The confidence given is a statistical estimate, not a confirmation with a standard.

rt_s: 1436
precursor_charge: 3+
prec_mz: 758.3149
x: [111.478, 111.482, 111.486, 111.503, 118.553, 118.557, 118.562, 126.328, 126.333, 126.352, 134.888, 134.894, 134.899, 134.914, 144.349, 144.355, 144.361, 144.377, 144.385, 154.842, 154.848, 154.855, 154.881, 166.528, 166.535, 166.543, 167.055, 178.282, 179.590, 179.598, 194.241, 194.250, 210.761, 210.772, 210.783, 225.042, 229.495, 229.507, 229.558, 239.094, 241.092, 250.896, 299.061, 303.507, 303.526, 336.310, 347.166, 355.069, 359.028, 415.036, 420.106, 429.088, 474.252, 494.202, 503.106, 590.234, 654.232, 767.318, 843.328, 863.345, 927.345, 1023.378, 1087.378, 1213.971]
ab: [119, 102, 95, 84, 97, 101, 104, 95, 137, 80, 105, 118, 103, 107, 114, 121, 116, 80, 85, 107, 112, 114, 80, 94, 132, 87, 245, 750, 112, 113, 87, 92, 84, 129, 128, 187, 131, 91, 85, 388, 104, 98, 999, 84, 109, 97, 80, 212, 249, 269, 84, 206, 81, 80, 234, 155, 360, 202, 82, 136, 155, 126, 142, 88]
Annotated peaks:
ion	m/z
y4-NH3++	239.094
y3	347.166
y4	494.202
y5-CH4SO	590.234
y5	654.232
y6	767.318
y7-CH4SO	863.345
y7	927.345
y8-CH4SO	1023.378
y8	1087.378
Proposed sequence: VK[GG]QLTDEEEC[Carbamidomethyl]C[Carbamidomethyl]IC[Carbamidomethyl]M[Oxidation]DGR
Conf.: fairly confident
Chemical formula: C87H145N27O36S4; Share of listed intensity explained: 19%; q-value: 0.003; Protein match: RING finger protein 141 (RNF141, Q8WVD5); Residues: 146-162; Organism: Homo sapiens; Order not shown by the fragments: V1-E9, D15-R17

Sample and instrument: Species of origin: Homo sapiens. Conditions of this sample: strain: U2OS; material: cells; genotype: overexpression of TMEM55B-GFP; extract: GFP immunoprecipitation, gel bands. Digestion enzyme: trypsin. Recorded with HCD fragmentation (instrument: Orbitrap Fusion Lumos).